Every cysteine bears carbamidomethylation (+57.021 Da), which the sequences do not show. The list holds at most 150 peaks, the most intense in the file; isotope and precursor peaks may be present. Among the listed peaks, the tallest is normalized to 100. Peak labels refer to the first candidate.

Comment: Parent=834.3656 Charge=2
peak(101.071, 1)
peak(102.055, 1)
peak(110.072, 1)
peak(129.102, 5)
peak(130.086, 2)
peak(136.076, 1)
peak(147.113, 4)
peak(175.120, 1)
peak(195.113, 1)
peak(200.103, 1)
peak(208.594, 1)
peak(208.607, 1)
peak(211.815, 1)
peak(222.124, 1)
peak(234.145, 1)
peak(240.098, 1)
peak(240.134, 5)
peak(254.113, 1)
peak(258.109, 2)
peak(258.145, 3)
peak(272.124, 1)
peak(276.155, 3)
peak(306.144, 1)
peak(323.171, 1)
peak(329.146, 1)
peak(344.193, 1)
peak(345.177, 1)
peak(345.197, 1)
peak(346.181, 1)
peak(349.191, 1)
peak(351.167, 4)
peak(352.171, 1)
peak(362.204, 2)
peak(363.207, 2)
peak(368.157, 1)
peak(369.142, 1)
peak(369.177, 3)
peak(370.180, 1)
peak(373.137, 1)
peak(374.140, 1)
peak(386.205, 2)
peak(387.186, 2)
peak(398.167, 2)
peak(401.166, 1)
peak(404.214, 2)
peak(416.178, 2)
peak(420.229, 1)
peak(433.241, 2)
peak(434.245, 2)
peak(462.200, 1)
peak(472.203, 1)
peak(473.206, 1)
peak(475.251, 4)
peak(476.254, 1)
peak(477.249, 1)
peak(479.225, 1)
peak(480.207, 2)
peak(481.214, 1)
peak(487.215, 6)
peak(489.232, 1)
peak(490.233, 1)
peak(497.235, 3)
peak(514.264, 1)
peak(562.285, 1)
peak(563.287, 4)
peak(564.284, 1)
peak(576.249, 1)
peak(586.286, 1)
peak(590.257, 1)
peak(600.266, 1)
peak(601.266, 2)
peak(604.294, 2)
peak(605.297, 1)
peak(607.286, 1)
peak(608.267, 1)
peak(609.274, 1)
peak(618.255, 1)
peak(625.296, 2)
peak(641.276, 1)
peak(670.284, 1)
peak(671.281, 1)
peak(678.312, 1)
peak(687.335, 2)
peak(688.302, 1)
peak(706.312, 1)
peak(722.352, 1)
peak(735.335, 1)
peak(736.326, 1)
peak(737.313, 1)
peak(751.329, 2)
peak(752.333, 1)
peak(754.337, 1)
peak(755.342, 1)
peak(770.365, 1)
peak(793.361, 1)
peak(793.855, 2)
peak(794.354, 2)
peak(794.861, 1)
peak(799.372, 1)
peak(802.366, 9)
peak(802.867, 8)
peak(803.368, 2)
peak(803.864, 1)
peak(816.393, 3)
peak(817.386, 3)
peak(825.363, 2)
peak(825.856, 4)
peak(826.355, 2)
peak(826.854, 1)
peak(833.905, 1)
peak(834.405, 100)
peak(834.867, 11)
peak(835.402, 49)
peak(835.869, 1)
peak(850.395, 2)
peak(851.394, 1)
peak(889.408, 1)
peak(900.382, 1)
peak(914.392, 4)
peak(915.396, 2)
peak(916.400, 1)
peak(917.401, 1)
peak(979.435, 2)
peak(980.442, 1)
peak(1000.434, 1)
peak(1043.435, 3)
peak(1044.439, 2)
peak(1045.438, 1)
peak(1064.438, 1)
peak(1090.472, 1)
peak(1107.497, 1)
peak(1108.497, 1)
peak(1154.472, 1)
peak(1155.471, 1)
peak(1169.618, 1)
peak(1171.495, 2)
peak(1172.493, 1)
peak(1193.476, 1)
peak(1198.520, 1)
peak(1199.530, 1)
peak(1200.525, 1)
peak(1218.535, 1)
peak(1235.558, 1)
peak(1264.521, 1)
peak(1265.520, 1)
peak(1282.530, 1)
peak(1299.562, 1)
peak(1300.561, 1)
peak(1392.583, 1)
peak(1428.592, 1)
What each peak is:
147.113  y1
276.155  y2
404.214  y3
475.251  y4
604.294  y5
751.329  y6
914.392  y7
1043.435  y8
1171.495  y9
1299.562  y10
1428.592  y11
240.134  b2
369.177  b3
497.235  b4
625.296  b5
754.337  b6
917.401  b7
1064.438  b8
1193.476  b9
1264.521  b10
1392.583  b11
129.102  y1-H2O
130.086  y1-NH3
258.145  y2-H2O
386.205  y3-H2O
387.186  y3-NH3
586.286  y5-H2O
687.335  y6-CH4SO
850.395  y7-CH4SO
979.435  y8-CH4SO
1107.497  y9-CH4SO
1154.472  y9-NH3
1235.558  y10-CH4SO
1282.530  y10-NH3
641.276  y10-H2O++
222.124  b2-H2O
351.167  b3-H2O
479.225  b4-H2O
480.207  b4-NH3
607.286  b5-H2O
608.267  b5-NH3
736.326  b6-H2O
737.313  b6-NH3
900.382  b7-NH3
1000.434  b8-CH4SO
1200.525  b10-CH4SO
889.408  a7
802.366  prec-CH4SO++
825.363  prec-H2O++
825.856  prec-NH3++
200.103  internal-AQ
240.098  internal-EQ-H2O
258.109  internal-EQ
329.146  internal-EAQ
514.264  internal-KEQQ
101.071  Imm-Q
102.055  Imm-E
136.076  Imm-Y
352.171  b3-H2O isotope
370.180  b3 isotope
476.254  y4 isotope
481.214  b4-NH3 isotope
605.297  y5 isotope
609.274  b5-NH3 isotope
752.333  y6 isotope
755.342  b6 isotope
802.867  prec-CH4SO++ isotope
803.368  prec-CH4SO++ 2nd isotope
803.864  prec-CH4SO++ 3rd isotope
826.355  prec-NH3++ isotope
826.854  prec-NH3++ 2nd isotope
851.394  y7-CH4SO isotope
915.396  y7 isotope
916.400  y7 2nd isotope
980.442  y8-CH4SO isotope
1044.439  y8 isotope
1045.438  y8 2nd isotope
1108.497  y9-CH4SO isotope
1155.471  y9-NH3 isotope
1172.493  y9 isotope
1265.520  b10 isotope
1300.561  y10 isotope
Best candidate: (pyro)-QKEQQEYM(ox)EAQEK
Probability correct: 0.99
Mods: cyclisation to pyroglutamate on the N-terminus and oxidation on M8
Error: +1.3 ppm
Intensity explained: 37%
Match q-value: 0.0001

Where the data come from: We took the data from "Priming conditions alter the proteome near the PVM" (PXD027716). The sample material stems from Mus musculus. Experimental condition: strain: T. gondii ME49 expressing GFP and luciferase; material: bone marrow-derived dendritic cells; treatment: Toxoplasma gondii infection; time: 2 h post-infection. The proteins underwent trypsin digestion. Acquisition details: instrument Q Exactive HF, fragmentation HCD.